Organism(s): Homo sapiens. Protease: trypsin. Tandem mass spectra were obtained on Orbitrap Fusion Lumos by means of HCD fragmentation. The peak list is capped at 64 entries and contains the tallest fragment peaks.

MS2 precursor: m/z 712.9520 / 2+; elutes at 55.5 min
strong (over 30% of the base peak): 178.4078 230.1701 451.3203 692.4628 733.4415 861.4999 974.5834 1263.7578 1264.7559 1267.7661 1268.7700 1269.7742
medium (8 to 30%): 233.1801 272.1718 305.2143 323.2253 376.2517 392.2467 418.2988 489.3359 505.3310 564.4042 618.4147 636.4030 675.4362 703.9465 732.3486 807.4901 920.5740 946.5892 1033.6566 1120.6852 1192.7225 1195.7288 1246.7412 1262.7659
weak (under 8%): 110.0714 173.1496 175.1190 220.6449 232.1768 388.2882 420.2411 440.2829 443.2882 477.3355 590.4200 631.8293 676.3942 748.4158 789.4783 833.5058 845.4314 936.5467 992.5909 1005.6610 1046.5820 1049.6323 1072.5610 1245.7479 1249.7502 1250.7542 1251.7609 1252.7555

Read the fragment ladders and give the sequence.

From precursor m/z 712.9520 and charge 2+, the neutral mass comes to 1423.889 Da.

y series, read from the C-terminus, starting from water plus a proton (19.018):
y1 451.3203: +432.3025 = K(+304.21)
y2 564.4042: +113.0839 = L/I
y3 692.4628: +128.0586 = Q
y4 807.4901: +115.0273 = D
y5 920.5740: +113.0839 = L/I
y6 1033.6566: +113.0826 = L/I
Interval from the last y ion to the full peptide (MH+): 391.24 = S with the terminal +304.21

The b series is read from the N-terminus and starts from a proton (1.007):
b1 392.2467: +391.2394 = S with the terminal +304.21
b2 505.3310: +113.0843 = L/I
b3 618.4147: +113.0837 = L/I
b4 733.4415: +115.0268 = D
b5 861.4999: +128.0584 = Q
b6 974.5834: +113.0835 = L/I
End of the b ladder to MH+ - H2O: 432.30 = K(+304.21)

The matching peptide is [+304.2071]-SLLDQLK[+304.2071]; 1423.890 Da is its calculated mass. These steps cannot tell L from I.

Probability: 0.99
Marked peaks: 305.2143 is intact tag, 392.2467 is b1, 451.3203 is y1, 477.3355 is a2, 505.3310 is b2, 564.4042 is y2, 590.4200 is a3, 618.4147 is b3, 675.4362 is y3-NH3, 692.4628 is y3, 703.9465 is precursor-H2O²⁺, 733.4415 is b4, 789.4783 is y4-H2O, 807.4901 is y4, 833.5058 is a5, 861.4999 is b5, 920.5740 is y5, 946.5892 is a6, 974.5834 is b6, 1033.6566 is y6